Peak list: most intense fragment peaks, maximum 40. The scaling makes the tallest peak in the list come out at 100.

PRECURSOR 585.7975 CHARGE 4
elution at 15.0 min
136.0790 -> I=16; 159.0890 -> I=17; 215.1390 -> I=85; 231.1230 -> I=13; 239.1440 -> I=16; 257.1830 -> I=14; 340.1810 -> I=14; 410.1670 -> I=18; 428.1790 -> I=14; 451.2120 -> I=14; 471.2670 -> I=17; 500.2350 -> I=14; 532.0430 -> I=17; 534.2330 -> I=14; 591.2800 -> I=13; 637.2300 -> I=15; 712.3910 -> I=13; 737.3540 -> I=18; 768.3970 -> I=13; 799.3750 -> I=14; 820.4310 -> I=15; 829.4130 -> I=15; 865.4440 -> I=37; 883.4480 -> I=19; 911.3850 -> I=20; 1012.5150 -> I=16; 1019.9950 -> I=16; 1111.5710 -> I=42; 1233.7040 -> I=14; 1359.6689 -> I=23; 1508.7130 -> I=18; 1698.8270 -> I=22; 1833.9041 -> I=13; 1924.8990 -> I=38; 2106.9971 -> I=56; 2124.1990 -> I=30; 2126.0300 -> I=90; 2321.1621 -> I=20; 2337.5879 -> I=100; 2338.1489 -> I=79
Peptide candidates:
  KHLHYWFVESQKDPENSPV (prob. 90%)
Modifications: none; Calculated mass: 2339.1335 Da; Cleavages seen: 8 of 18; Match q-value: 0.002; From protein: Lysosomal protective protein (CTSA, P10619); Location: 60-78; Observed mass: 2339.161 Da; Order not fixed by the main ion series: K1-Y5, E9-D13, P14-E15, P18-V19
Matched peaks: b17 = 2126.0300; y2 = 215.1390; b8 = 1111.5710; b15 = 1924.8990; b6 = 865.4440; b13 = 1698.8270; imm W = 159.0890; b16++ = 1019.9950; b7 = 1012.5150; int PENS = 428.1790; b5++ = 340.1810

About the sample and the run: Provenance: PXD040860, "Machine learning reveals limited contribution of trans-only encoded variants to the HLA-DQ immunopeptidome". Sample species: Homo sapiens. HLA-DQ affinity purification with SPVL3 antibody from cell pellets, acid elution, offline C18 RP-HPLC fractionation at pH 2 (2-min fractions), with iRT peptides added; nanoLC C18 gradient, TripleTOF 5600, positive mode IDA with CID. The sample: run type: fraction series; material: HLA-homozygous B lymphoblastoid cells; medium: RPMI with 15% fetal bovine serum and sodium pyruvate; extract: HLA-DQ-bound peptides (SPVL3 antibody affinity eluate); fraction: RP-HPLC fraction 21. Protease: none. Instrument | TripleTOF 5600.